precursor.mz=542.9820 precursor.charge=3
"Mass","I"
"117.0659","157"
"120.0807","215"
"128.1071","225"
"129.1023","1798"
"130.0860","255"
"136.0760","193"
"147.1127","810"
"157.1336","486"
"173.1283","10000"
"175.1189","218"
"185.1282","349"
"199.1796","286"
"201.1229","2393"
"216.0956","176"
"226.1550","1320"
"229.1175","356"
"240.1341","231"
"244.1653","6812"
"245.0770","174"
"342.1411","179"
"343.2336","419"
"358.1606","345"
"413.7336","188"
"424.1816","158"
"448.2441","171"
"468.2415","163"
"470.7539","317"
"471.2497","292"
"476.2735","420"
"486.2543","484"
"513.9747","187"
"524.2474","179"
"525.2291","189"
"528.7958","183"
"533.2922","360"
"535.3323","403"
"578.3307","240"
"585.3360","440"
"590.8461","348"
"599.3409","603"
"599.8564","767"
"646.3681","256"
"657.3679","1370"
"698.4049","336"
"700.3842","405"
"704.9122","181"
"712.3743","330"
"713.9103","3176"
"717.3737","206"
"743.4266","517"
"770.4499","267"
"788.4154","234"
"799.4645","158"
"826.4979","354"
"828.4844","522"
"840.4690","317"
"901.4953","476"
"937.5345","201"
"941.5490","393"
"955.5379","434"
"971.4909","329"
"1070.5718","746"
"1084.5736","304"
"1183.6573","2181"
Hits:
1. SLLDEKLKDEIVPK, probability 0.99
Calculated monoisotopic mass: 1625.9240 Da; Explained intensity: 70%; Bonds covered: 10 of 13; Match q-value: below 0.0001; Observed mass: 1625.924 Da
Peak annotations: a2+ = 173.1283 | y2+ = 244.1653 | y12++ = 713.9103 | b2+ = 201.1229 | y1-H2O+ = 129.1023 | y11++ = 657.3679 | y2-H2O+ = 226.1550 | y1+ = 147.1127 | y10++ = 599.8564 | y7+ = 828.4844 | internal LDEK = 486.2543 | y12+++ = 476.2735 | y3+ = 343.2336 | y6+ = 700.3842 | y9++ = 535.3323 | internal LD = 229.1175 | y10-H2O++ = 590.8461 | internal LDE = 358.1606 | y13++ = 770.4499 | y1-NH3+ = 130.0860 | y12-H2O++ = 704.9122 | internal DE = 245.0770 | b7+ = 799.4645

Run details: The sample analysed here came from Bacillus atrophaeus ATCC 9372. Sample conditions: strain: ATCC 9372; material: spores; extract: SDS-PAGE single band, trypsin digest. Digestion of the proteins employed trypsin. Data were collected on Q Exactive HF.